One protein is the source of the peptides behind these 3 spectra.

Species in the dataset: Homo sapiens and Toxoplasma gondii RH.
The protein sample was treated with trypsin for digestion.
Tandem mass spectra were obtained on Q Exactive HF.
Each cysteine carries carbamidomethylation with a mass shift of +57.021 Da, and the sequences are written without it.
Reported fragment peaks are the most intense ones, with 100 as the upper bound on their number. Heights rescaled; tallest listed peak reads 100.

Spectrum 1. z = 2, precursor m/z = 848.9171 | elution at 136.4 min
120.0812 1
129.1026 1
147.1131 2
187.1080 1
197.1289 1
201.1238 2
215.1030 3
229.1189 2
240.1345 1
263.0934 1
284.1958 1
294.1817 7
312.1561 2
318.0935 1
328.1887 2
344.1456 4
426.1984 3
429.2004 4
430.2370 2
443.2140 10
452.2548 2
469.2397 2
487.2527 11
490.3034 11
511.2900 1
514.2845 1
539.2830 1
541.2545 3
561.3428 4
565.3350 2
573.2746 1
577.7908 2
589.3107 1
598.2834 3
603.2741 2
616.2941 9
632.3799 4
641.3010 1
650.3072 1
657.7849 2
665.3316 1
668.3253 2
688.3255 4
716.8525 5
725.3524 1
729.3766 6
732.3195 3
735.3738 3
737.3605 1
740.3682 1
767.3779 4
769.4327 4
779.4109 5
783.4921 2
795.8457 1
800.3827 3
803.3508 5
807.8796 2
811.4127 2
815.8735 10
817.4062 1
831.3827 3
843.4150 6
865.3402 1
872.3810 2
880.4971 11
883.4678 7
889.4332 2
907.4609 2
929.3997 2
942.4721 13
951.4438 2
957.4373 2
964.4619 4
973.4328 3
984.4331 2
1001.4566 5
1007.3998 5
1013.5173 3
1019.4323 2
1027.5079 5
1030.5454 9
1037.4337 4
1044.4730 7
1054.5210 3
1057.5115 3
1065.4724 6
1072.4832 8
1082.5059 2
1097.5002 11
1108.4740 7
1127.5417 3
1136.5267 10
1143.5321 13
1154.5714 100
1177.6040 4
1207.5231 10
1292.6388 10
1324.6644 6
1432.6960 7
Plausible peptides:
1) VTGM(ox)DFFNHAAPVFK [very high]
Fragment annotation:
- y4, 490.3034
- b11, 1207.5231
- y11, 1292.6388
- y9, 1030.5454
- b10-CH4SO, 1072.4832
- y8, 883.4678
- y13-CH4SO, 1432.6960
- y2, 294.1817
- y5, 561.3428
- y7, 769.4327
- y6, 632.3799
- y10, 1177.6040
- y9-NH3, 1013.5173
- b6-CH4SO, 603.2741
- b2, 201.1238
- y1, 147.1131
- y1-H2O, 129.1026
- b3-H2O, 240.1345
- imm F, 120.0812
- y10²⁺, 589.3107
Probable second peptide in the scan: VDVDIPDVNIEGPDAK, 2+, precursor 848.43. Ions: b2 215.1030, b4 429.2004, y5 487.2527, y6 616.2941, y7 729.3766, y10 1057.5115, y11 1154.5714

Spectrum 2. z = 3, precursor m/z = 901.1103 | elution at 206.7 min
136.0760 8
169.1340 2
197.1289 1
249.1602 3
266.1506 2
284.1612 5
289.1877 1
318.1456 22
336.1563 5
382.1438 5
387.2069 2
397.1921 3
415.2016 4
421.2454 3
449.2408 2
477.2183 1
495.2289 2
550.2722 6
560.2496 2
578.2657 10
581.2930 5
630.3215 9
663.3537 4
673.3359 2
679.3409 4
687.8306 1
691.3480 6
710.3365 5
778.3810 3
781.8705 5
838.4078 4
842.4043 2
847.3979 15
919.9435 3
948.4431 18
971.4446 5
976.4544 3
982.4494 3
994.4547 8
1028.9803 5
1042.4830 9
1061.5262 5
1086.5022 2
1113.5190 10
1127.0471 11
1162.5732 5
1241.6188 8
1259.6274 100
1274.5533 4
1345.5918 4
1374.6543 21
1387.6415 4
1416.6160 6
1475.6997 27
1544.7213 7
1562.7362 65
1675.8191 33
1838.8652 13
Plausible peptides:
1) ATYIPVSMYLSTDPTLTHEYEAAK [very high]
Fragment annotation:
- y11, 1259.6274
- y14, 1562.7362
- y15, 1675.8191
- y13, 1475.6997
- b3-H2O, 318.1456
- y12, 1374.6543
- y8, 948.4431
- y7, 847.3979
- y20²⁺, 1127.0471
- internal-PVSMY, 578.2657
- y11²⁺, 630.3215
- y11-H2O, 1241.6188
- imm Y, 136.0760
- y14-H2O, 1544.7213
- internal-PVSMYL, 691.3480
- y18²⁺, 1028.9803
- internal-PVS, 284.1612
- y9, 1061.5262
- y6, 710.3365
- internal-SMY, 382.1438
- y10, 1162.5732
- y14²⁺, 781.8705
- b3, 336.1563
- y5, 581.2930
- internal-PVSM, 415.2016
- y15²⁺, 838.4078
- internal-PTLTHE, 679.3409
- y16²⁺, 919.9435
- a4, 421.2454
- y17-H2O²⁺, 976.4544
- internal-SMYL, 495.2289
- internal-PV-CO, 169.1340
- internal-PVS-H2O, 266.1506
- b4, 449.2408
- internal-PV, 197.1289
- y12²⁺, 687.8306
- y3, 289.1877

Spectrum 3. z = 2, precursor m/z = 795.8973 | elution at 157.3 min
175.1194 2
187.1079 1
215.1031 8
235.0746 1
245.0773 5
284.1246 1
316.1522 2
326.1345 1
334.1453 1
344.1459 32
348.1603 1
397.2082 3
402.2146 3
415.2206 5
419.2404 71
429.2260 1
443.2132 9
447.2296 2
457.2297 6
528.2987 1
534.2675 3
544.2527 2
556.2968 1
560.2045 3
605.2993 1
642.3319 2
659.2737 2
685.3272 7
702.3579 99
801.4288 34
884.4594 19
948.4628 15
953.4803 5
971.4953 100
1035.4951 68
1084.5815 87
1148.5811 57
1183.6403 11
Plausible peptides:
1) VDEVLSM(ox)VPADPFR [very high]
Fragment annotation:
- y9-CH4SO, 971.4953
- y6, 702.3579
- y10-CH4SO, 1084.5815
- y3, 419.2404
- y9, 1035.4951
- y10, 1148.5811
- y7, 801.4288
- b3, 344.1459
- y8-CH4SO, 884.4594
- y8, 948.4628
- b4, 443.2132
- b2, 215.1031
- y6-NH3, 685.3272
- internal-DEVL, 457.2297
- internal-DE, 245.0773
- a4, 415.2206
- y3-NH3, 402.2146
- y4, 534.2675
- y1, 175.1194
- a3, 316.1522
- internal-VLSM(ox), 447.2296
- internal-LSM(ox), 348.1603
- internal-SM(ox)V, 334.1453
- y5, 605.2993
- b3-H2O, 326.1345
- b5, 556.2968
- a2, 187.1079
- internal-SM(ox), 235.0746
- internal-PAD, 284.1246

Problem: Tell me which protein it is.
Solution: Dense granule protein GRA12 (BN1205_082410, B9QDT9, Toxoplasma gondii).

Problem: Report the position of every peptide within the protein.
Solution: VDEVLSMVPADPFR (252-265), VTGMDFFNHAAPVFK (333-347), ATYIPVSMYLSTDPTLTHEYEAAK (359-382).

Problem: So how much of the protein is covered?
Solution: A total of 53 of 436 residues (12%).